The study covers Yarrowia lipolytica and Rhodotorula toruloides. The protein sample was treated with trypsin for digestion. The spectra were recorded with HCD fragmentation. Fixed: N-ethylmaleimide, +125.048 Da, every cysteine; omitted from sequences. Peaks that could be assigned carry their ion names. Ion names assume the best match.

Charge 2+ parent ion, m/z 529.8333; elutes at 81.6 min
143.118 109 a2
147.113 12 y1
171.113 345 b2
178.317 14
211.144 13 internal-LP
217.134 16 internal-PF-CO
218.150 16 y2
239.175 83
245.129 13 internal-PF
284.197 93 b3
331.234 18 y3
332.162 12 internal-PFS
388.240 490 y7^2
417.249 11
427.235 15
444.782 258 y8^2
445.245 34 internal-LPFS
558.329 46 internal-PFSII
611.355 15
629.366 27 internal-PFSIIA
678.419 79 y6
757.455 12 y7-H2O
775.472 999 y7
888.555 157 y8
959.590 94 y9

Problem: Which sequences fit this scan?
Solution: VALPFSIIAK
Probability: 99%

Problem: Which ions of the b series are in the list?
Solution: b2 and b3.

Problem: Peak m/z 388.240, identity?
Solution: That's y7^2 at m/z 388.240, in other words the last 7 residues (PFSIIAK), charge 2+.